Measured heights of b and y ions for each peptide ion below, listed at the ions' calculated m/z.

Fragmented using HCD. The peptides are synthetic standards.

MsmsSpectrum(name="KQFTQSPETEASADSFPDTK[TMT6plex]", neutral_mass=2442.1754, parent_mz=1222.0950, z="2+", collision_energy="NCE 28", peaks=[(376.2757, 200, "y1"), (477.3234, 1000, "y2"), (592.3503, 20, "y3"), (689.4031, 730, "y4"), (836.4716, 90, "y5"), (923.5035, 420, "y6"), (1038.5305, 70, "y7"), (1047.5105, 60, "b9"), (1109.5676, 60, "y8"), (1176.5531, 100, "b10"), (1196.5996, 100, "y9"), (1247.5902, 80, "b11"), (1267.6367, 70, "y10"), (1334.6223, 40, "b12"), (1396.6793, 30, "y11"), (1405.6594, 30, "b13"), (1520.6864, 140, "b14"), (1607.7184, 20, "b15"), (1754.7867, 70, "b16"), (1938.9130, 10, "y16")])

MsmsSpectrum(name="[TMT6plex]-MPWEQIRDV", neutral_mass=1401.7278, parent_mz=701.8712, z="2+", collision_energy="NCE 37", peaks=[(118.0863, 20, "y1"), (233.1132, 40, "y2"), (361.2107, 920, "b1"), (389.2143, 80, "y3"), (458.2635, 50, "b2"), (502.2984, 50, "y4"), (521.7695, 50, "y8++"), (585.8182, 130, "b7++"), (630.3569, 210, "y5"), (643.3317, 160, "b8++"), (644.3428, 200, "b3"), (759.3995, 80, "y6"), (773.3854, 260, "b4"), (901.4440, 230, "b5"), (945.4789, 110, "y7"), (1014.5280, 50, "b6"), (1042.5316, 1000, "y8")])

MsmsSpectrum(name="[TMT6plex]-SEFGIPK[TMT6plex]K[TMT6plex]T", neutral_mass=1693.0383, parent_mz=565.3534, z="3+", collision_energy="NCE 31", peaks=[(317.2022, 100, "b1"), (446.2448, 200, "b2"), (466.3207, 1000, "y4++"), (477.3234, 70, "y2"), (522.8627, 70, "y5++"), (551.3734, 200, "y6++"), (593.3132, 80, "b3"), (609.3683, 100, "b7++"), (624.9077, 320, "y7++"), (650.3347, 310, "b4"), (689.4290, 160, "y8++"), (763.4188, 350, "b5"), (834.5813, 20, "y3"), (931.6341, 210, "y4"), (1101.7396, 10, "y6")])

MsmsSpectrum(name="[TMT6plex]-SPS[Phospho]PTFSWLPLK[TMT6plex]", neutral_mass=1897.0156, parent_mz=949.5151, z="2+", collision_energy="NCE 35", peaks=[(317.2022, 450, "b1"), (376.2757, 290, "y1"), (414.2550, 30, "b2"), (489.3598, 40, "y2"), (581.2534, 30, "b3"), (586.4125, 1000, "y3"), (699.4966, 150, "y4"), (791.4176, 10, "y11++"), (885.5759, 70, "y5"), (972.6080, 100, "y6"), (1119.6764, 30, "y7"), (1312.6177, 30, "b9"), (1317.7769, 130, "y9")])

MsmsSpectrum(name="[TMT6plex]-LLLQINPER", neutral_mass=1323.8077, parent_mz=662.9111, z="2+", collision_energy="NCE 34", peaks=[(175.1190, 1000, "y1"), (343.2543, 950, "b1"), (401.2143, 320, "y3"), (456.3383, 690, "b2"), (515.2573, 170, "y4"), (569.4224, 500, "b3"), (628.3413, 220, "y5"), (697.4810, 780, "b4"), (756.3999, 250, "y6"), (810.5651, 530, "b5"), (869.4839, 580, "y7"), (924.6080, 840, "b6"), (982.5680, 750, "y8"), (1150.7034, 400, "b8")])

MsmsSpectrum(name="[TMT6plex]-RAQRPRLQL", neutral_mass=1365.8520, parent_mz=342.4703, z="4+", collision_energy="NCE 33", peaks=[(132.1019, 351, "y1"), (193.6393, 216, "b1++"), (229.1579, 27, "b2++"), (247.8276, 297, "b4+++"), (260.1605, 27, "y2"), (280.1785, 27, "b5+++"), (293.1871, 135, "b3++"), (304.1909, 27, "y7+++"), (332.2122, 459, "b6+++"), (369.9069, 1000, "b7+++"), (371.2377, 135, "b4++"), (412.5931, 216, "b8+++"), (419.7641, 216, "b5++"), (455.7827, 27, "y7++"), (457.3084, 81, "b2"), (491.3012, 162, "y8++"), (497.8146, 54, "b6++"), (554.3567, 27, "b7++"), (585.3670, 54, "b3"), (626.3984, 216, "y5")])

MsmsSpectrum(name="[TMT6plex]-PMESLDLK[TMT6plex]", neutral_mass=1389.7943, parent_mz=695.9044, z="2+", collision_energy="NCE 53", peaks=[(327.2230, 160, "b1"), (376.2757, 1000, "y1"), (458.2635, 640, "b2"), (489.3598, 690, "y2"), (587.3060, 760, "b3"), (604.3867, 160, "y3"), (674.3381, 310, "b4"), (787.4221, 60, "b5"), (902.4491, 180, "b6")])

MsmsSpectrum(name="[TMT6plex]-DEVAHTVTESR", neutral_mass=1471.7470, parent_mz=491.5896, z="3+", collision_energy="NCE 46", peaks=[(175.1190, 210, "y1"), (262.1510, 360, "y2"), (345.1971, 300, "b1"), (391.1936, 60, "y3"), (441.7296, 20, "b6++"), (474.2397, 1000, "b2"), (492.2412, 150, "y4"), (573.3082, 620, "b3"), (591.3097, 130, "y5"), (644.3453, 430, "b4"), (692.3574, 140, "y6"), (829.4163, 20, "y7"), (882.4518, 10, "b6")])